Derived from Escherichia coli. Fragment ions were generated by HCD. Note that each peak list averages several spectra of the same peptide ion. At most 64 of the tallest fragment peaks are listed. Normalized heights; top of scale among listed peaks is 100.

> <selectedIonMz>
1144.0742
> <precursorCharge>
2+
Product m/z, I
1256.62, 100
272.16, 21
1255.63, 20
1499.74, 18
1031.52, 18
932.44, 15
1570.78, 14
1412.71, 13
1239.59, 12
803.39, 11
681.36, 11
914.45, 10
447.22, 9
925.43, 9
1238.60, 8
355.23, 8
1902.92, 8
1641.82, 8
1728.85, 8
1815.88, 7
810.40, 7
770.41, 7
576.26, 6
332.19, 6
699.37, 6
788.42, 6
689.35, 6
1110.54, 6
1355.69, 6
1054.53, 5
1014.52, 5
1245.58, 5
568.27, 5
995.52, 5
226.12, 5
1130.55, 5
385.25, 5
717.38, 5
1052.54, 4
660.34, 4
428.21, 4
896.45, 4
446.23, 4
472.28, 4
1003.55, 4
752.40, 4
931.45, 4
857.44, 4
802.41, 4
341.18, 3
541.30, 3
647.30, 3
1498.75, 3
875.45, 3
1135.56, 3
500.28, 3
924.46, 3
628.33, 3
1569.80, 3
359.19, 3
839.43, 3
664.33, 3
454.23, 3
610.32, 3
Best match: TGLLSSSAASGVPQVENLEN[Deamidated]KGQ (secure)
Chemical formula: C95H159N27O38
Intensity explained: 47%
Protein's organism: Escherichia coli
Residues the ladder does not order: T1-L3, G11-V12, P13-E16, K21-Q23
Assigned peaks:
226.12 internal PQ
272.16 b3+
332.19 y3+
341.18 internal SGVP
385.25 b4+
447.22 y4+
454.23 internal PQVE
472.28 b5+
541.30 b6-H2O+
568.27 internal PQVEN
576.26 y5+
628.33 b7-H2O+
681.36 internal PQVENL
689.35 y6+
699.37 b8-H2O+
717.38 b8+
770.41 b9-H2O+
788.42 b9+
803.39 y7+
857.44 b10-H2O+
875.45 b10+
914.45 b11-H2O+
1003.55 a12+
1031.52 b12+
1135.56 precursor-NH3++
1412.71 y13+
1499.74 y14+
1570.78 y15+
1641.82 y16+
1728.85 y17+
1815.88 y18+
1902.92 y19+